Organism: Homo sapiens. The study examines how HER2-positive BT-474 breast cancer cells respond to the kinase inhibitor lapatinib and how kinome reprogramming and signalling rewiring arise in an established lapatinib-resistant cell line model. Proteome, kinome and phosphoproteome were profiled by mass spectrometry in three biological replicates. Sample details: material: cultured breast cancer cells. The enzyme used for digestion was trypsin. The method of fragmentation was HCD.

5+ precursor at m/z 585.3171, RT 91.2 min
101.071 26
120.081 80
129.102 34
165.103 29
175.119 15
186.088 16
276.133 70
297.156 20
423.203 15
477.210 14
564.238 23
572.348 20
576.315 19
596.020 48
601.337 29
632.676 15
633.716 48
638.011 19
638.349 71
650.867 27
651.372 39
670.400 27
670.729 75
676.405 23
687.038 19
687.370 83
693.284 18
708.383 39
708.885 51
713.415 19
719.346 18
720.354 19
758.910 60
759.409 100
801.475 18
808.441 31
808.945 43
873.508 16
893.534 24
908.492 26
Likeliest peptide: ELHDSEGQQLALNKEIMILKDKLEK
Confidence: 0.60
Could also be: -
Fragment ions:
101.071 26 imm. Q
120.081 80 ?
129.102 34 y1-H2O
165.103 29 ?
175.119 15 ?
186.088 16 ?
276.133 70 ?
297.156 20 ?
423.203 15 ?
477.210 14 b4-H2O
564.238 23 b5-H2O
572.348 20 y14³⁺
576.315 19 ?
596.020 48 y15³⁺
601.337 29 ?
632.676 15 ?
633.716 48 y16³⁺
638.011 19 ?
638.349 71 ?
650.867 27 ?
651.372 39 ?
670.400 27 ?
670.729 75 ?
676.405 23 y17³⁺
687.038 19 ?
687.370 83 ?
693.284 18 b6-H2O
708.383 39 ?
708.885 51 ?
713.415 19 ?
719.346 18 ?
720.354 19 ?
758.910 60 ?
759.409 100 ?
801.475 18 y13²⁺
808.441 31 ?
808.945 43 ?
873.508 16 ?
893.534 24 y15²⁺
908.492 26 ?